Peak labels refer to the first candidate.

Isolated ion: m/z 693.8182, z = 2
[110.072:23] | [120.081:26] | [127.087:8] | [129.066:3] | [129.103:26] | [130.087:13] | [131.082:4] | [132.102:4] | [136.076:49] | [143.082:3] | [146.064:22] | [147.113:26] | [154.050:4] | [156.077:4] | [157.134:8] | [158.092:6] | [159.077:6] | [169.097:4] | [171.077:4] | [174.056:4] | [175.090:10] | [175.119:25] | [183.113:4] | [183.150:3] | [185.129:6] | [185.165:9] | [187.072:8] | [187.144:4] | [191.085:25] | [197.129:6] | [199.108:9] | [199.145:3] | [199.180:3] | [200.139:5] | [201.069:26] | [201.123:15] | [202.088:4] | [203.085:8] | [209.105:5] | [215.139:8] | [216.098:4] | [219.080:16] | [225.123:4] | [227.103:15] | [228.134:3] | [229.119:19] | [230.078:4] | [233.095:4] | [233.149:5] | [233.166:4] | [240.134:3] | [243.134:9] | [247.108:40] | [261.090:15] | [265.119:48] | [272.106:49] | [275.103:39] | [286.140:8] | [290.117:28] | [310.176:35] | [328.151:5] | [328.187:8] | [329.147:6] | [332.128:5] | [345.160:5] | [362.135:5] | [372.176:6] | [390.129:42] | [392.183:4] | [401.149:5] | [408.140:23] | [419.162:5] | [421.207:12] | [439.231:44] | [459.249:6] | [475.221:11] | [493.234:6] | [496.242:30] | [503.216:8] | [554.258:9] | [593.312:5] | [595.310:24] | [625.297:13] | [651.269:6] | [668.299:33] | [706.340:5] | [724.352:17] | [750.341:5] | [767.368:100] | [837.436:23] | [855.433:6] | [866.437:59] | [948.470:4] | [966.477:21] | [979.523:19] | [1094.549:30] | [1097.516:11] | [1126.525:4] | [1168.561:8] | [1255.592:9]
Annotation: y1 +K = 147.11, y2 +Y = 310.18, y4 +GE = 496.24, y5 +V = 595.31, y6 +E = 724.35, y7 +L = 837.44, y8 +E = 966.48, y9 +M = 1097.52, y10 +A = 1168.56, y11 +S = 1255.59, b2 +MS = 219.08, b3 +A = 290.12, y1-H2O = 129.10, y1-NH3 = 130.09, y3-H2O = 421.21, y6-H2O = 706.34, y8-H2O = 948.47, b2-H2O = 201.07, b3-H2O = 272.11, a2 = 191.09, internal-EVG = 286.14, internal-AME = 332.13, internal-ELE = 372.18, internal-SAME = 419.16, internal-MELE = 503.22, immonium Y = 136.08
Possible sequences:
* MSAMELEVGEYK - firm, 99%
Elemental formula: C59H95N13O21S2
Precursor error: +0.8 ppm
Matched intensity: 34%
Backbone bonds with an ion: 10 of 11
Observed mass: 1385.622 Da
Stretches of unproven order: G9-E10

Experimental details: The study's record names Spodoptera frugiperda and Trichoplusia ni. Recorded for this sample: strain: Sf21; material: cells; extract: tryptic peptides, high pH reversed-phase prefractionated; method: MaxQuant Andromeda peak list, HCD FTMS. Protease: trypsin. Fragments with a clear isotope pattern were recalculated as singly charged ions.